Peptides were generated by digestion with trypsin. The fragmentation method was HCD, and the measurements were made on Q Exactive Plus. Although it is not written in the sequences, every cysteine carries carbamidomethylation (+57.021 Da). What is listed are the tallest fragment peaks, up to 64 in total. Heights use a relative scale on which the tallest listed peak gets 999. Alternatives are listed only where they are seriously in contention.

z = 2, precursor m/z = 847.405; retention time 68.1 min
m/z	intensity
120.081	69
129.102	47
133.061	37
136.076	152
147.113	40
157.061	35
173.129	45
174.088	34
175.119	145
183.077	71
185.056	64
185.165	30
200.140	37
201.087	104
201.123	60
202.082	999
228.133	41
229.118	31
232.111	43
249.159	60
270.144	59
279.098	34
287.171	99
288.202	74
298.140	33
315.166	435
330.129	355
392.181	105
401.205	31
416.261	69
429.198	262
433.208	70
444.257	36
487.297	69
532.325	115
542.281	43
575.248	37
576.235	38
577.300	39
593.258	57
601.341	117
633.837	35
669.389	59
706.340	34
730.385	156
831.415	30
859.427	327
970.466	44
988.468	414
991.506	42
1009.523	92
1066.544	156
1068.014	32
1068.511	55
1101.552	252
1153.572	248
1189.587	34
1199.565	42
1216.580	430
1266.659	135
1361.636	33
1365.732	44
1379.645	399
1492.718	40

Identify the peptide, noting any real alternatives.
SNIYDLEEENAQLR - 99%

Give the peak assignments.
136.076 -> immonium Y | 174.088 -> a2 | 175.119 -> y1 | 185.056 -> b2-NH3 | 200.140 -> internal NI-CO | 201.123 -> internal DL-CO | 202.082 -> b2 | 228.133 -> internal NI | 229.118 -> internal DL | 279.098 -> internal YD | 287.171 -> a3 | 288.202 -> y2 | 298.140 -> b3-NH3 | 315.166 -> b3 | 392.181 -> internal IYD | 416.261 -> y3 | 487.297 -> y4 | 575.248 -> b5-H2O | 576.235 -> b5-NH3 | 593.258 -> b5 | 601.341 -> y5 | 706.340 -> b6 | 730.385 -> y6 | 859.427 -> y7 | 970.466 -> y8-H2O | 988.468 -> y8 | 1101.552 -> y9 | 1216.580 -> y10 | 1361.636 -> y11-H2O | 1379.645 -> y11 | 1492.718 -> y12

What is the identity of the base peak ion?
Identity of m/z 202.082: b2 - the first 2 residues (SN), charge 1+.